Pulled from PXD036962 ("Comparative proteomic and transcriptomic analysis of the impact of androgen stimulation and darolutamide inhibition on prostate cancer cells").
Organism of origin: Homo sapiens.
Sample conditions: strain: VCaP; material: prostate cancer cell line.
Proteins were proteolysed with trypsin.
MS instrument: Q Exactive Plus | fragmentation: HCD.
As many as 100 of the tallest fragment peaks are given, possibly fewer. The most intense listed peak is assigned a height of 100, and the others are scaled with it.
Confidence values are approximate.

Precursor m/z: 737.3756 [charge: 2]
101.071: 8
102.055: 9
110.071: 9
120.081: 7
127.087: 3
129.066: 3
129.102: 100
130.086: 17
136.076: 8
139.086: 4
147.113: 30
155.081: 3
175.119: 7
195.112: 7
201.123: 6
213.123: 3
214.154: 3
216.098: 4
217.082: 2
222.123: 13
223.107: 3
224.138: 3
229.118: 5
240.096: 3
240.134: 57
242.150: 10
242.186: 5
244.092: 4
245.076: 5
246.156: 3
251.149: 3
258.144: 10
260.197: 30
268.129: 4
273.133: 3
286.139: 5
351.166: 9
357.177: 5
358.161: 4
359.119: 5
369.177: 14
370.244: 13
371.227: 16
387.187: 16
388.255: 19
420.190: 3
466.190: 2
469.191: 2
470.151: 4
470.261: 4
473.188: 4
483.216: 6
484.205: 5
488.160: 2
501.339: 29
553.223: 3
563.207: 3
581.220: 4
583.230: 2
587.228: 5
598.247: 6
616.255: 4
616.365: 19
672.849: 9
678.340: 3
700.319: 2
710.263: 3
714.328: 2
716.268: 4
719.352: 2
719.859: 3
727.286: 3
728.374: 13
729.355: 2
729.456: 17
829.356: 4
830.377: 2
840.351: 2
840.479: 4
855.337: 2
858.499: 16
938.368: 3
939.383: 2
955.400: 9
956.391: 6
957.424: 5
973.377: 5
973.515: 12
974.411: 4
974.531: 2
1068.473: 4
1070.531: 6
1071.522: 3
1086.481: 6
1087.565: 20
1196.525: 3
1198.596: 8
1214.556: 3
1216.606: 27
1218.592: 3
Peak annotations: 101.071 = Q immonium; 102.055 = a1; 129.102 = y1-H2O; 130.086 = y1-NH3; 147.113 = y1; 201.123 = int(LD-CO); 214.154 = int(IQ-CO); 216.098 = int(EN-CO); 217.082 = int(DE-CO); 229.118 = int(LD); 240.134 = b2-H2O; 242.150 = int(IQ); 242.186 = y2-H2O; 244.092 = int(EN); 245.076 = int(DE); 258.144 = b2; 260.197 = y2; 357.177 = int(DIQ); 358.161 = int(DEL); 359.119 = int(END); 369.177 = b3-H2O; 370.244 = y3-H2O; 371.227 = y3-NH3; 387.187 = b3; 388.255 = y3; 470.261 = int(LDIQ); 473.188 = int(DELD); 483.216 = b4-H2O; 484.205 = b4-NH3; 488.160 = int(ENDE); 501.339 = y4; 598.247 = b5-H2O; 616.255 = b5; 616.365 = y5; 672.849 = y11++; 727.286 = b6-H2O; 728.374 = prec-H2O++; 729.456 = y6; 840.479 = y7-H2O; 858.499 = y7; 955.400 = b8-H2O; 956.391 = b8-NH3; 973.515 = y8; 1068.473 = b9-H2O; 1070.531 = y9-NH3; 1086.481 = b9; 1087.565 = y9; 1196.525 = b10-H2O; 1198.596 = y10-H2O; 1214.556 = b10; 1216.606 = y10
Ranked matches:
  EKENDELDIQLK | very high
Theoretical neutral mass: 1472.7359 Da | Mass error: +0.5 ppm | Bonds covered: 11 of 11 | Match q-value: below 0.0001 | Order not shown by the fragments: none